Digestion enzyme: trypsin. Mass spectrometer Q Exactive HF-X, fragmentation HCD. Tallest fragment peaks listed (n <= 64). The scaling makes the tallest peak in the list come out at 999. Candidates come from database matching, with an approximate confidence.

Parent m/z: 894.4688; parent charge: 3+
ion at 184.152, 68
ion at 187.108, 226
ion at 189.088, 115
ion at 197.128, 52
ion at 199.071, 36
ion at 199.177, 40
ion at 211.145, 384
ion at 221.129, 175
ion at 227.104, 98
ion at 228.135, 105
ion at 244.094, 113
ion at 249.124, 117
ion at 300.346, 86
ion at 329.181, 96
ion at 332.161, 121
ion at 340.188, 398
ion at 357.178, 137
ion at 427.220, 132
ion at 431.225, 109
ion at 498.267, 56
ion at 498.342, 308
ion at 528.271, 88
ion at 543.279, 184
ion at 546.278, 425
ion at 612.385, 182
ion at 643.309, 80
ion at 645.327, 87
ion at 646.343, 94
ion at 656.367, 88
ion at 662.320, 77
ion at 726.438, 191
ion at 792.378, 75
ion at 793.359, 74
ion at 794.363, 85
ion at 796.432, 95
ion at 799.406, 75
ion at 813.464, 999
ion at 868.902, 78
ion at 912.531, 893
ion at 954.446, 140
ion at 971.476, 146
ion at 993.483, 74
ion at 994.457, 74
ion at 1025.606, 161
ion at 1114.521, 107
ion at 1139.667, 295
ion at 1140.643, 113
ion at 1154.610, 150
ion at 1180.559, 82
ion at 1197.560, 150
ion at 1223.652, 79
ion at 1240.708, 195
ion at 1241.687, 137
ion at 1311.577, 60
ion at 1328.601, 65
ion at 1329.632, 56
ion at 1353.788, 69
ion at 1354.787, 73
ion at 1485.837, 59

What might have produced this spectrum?
SVLNELSNNPEMLTNLVSNNPILR
P(correct): 99%

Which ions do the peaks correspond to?
187.108 (b2+); 211.145 (internal PI); 227.104 (internal PE); 228.135 (internal LN); 244.094 (internal NE); 329.181 (internal LTN); 357.178 (internal LNE); 498.342 (y4+); 543.279 (b5+); 612.385 (y5+); 656.367 (b6+); 726.438 (y6+); 796.432 (y7-NH3+); 813.464 (y7+); 912.531 (y8+); 954.446 (b9-NH3+); 971.476 (b9+); 1025.606 (y9+); 1139.667 (y10+); 1180.559 (b11-NH3+); 1197.560 (b11+); 1223.652 (y11-NH3+); 1240.708 (y11+); 1311.577 (b12-NH3+); 1328.601 (b12+); 1353.788 (y12+); 1354.787 (y12+ isotope)

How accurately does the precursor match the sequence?
m/z (calc) = 894.4691; error = -0.3 ppm.

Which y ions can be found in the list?
y4, y5, y6, y7, y8, y9, y10, y11 and y12.